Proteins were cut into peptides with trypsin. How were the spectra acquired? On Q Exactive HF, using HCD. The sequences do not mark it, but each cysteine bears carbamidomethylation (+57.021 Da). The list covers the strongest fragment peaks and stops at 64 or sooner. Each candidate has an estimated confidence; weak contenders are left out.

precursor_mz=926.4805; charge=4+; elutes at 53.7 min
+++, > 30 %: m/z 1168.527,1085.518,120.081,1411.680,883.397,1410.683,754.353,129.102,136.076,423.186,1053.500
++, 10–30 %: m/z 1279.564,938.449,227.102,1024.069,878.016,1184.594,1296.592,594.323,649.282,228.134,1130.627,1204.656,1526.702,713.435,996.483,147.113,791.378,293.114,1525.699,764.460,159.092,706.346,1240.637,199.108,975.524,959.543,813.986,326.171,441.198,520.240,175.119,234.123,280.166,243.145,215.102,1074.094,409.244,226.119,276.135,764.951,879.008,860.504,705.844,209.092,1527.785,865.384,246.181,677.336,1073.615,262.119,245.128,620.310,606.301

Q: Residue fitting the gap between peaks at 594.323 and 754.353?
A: The residue matching the gap of 160.030 is cysteine (C) with carbamidomethylation, residue mass 160.031.

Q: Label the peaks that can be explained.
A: imm(F) = 120.08; y1-H2O = 129.10; imm(Y) = 136.08; y1 = 147.11; b2 = 228.13; internal-NF-CO = 234.12; internal-NK = 243.15; internal-PF = 245.13; y2 = 246.18; internal-NF = 262.12; internal-FQ = 276.14; internal-YE = 293.11; y3 = 409.24; internal-VQYE = 520.24; y6 = 594.32; internal-PFIFD = 620.31; b6 = 713.44; y7 = 754.35; b13++ = 764.46; b14++ = 813.99; b7 = 860.50; y8-H2O = 865.38; b15++ = 878.02; y8 = 883.40; b16++ = 959.54; b8 = 975.52; y9 = 996.48; b17++ = 1024.07; y10 = 1053.50; b18++ = 1073.62; b19++ = 1130.63; y11 = 1168.53; b10 = 1204.66; y12-NH3 = 1279.56; y12 = 1296.59

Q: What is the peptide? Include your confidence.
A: LNKPFIFDTKPLIVQYEVNFQN(+0.98)GIECGGAYVK
P(correct): 0.99

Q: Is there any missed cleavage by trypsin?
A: Missed cleavages: none.

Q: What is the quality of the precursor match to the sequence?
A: Error +3.4 ppm vs. calculated m/z 926.4774.